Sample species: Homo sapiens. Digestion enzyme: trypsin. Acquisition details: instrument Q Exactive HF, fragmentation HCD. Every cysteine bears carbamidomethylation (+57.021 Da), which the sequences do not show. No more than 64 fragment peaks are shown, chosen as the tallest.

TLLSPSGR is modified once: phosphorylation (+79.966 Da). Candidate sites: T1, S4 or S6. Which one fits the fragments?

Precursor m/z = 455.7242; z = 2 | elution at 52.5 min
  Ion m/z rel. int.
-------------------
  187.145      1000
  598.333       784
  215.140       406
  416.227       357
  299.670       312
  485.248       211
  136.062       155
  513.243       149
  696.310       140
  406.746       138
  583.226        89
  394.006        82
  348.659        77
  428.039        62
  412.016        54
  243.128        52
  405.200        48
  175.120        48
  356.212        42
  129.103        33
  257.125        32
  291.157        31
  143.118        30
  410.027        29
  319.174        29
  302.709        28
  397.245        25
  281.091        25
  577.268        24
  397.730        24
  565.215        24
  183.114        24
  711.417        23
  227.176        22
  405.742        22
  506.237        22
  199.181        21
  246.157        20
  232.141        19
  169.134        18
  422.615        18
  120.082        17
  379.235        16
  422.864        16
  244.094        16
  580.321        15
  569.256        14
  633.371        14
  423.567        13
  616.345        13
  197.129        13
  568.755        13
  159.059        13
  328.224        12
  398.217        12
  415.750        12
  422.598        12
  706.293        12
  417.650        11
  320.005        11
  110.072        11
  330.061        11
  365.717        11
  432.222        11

Agreement with y3 at 319.174 and y4 at 416.227 is found for S4 but not for S6. The assignment to S4 agrees with b2 at 215.140, y5 at 583.226 and y6 at 696.310, while the assignment to T1 does not. Site = S4; peptide = TLLS[Phospho]PSGR.

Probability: 99%
Interpreted peaks:
y1 175.120
y2 232.141
y3 319.174
y4 416.227
y5 583.226
y6 696.310
y6++ 348.659
y7++ 405.200
b2 215.140
b3 328.224
y4-H2O 398.217
y5-H3PO4 485.248
y5-H2O 565.215
y5-H3PO4++ 243.128
y6-H3PO4 598.333
y6-H3PO4++ 299.670
y7-H3PO4 711.417
y7-H3PO4++ 356.212
b2-H2O 197.129
b4-H3PO4 397.245
a2 187.145
int LL-CO 199.181
int LL 227.176
int LS[Phospho] 281.091